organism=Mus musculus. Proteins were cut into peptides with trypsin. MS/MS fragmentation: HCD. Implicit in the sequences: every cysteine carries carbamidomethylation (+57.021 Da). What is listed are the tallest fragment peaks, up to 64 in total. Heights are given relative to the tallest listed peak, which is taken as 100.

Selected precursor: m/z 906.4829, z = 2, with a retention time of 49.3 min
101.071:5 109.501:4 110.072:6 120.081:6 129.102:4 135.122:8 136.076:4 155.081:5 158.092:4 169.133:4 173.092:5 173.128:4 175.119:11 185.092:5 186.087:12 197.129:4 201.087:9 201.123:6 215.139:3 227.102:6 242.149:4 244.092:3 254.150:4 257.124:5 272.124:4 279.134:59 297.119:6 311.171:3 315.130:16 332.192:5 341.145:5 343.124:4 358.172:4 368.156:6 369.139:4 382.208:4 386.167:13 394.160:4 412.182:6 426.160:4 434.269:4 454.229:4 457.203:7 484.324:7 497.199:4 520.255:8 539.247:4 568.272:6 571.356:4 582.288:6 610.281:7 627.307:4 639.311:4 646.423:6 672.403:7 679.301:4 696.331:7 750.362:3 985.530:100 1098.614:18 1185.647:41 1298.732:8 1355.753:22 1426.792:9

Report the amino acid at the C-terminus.
It is arginine (R).

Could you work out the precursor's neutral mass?
1810.951 Da, which is the difference m/z − 1.00728 multiplied by 2.

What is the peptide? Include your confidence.
AENAAGLSLPSETSPLVR (prob. 0.99)

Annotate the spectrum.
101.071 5 n/a
109.501 4 n/a
110.072 6 n/a
120.081 6 n/a
129.102 4 n/a
135.122 8 n/a
136.076 4 n/a
155.081 5 n/a
158.092 4 y1-NH3
169.133 4 n/a
173.092 5 a2
173.128 4 int LS-CO
175.119 11 y1
185.092 5 int PS
186.087 12 int NA
197.129 4 n/a
201.087 9 b2
201.123 6 int LS
215.139 3 n/a
227.102 6 n/a
242.149 4 int AGL
244.092 3 int EN
254.150 4 n/a
257.124 5 int NAA
272.124 4 n/a
279.134 59 n/a
297.119 6 b3-H2O
311.171 3 n/a
315.130 16 b3
332.192 5 n/a
341.145 5 n/a
343.124 4 n/a
358.172 4 a4
368.156 6 b4-H2O
369.139 4 b4-NH3
382.208 4 n/a
386.167 13 b4
394.160 4 n/a
412.182 6 n/a
426.160 4 n/a
434.269 4 n/a
454.229 4 n/a
457.203 7 b5
484.324 7 y4
497.199 4 b6-NH3
520.255 8 n/a
539.247 4 n/a
568.272 6 n/a
571.356 4 y5
582.288 6 n/a
610.281 7 b7-NH3
627.307 4 b7
639.311 4 n/a
646.423 6 n/a
672.403 7 y6
679.301 4 n/a
696.331 7 b8-H2O
750.362 3 n/a
985.530 100 y9
1098.614 18 y10
1185.647 41 y11
1298.732 8 y12
1355.753 22 y13
1426.792 9 y14

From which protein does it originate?
Titin (Ttn, A2ASS6), residues 27848 to 27865.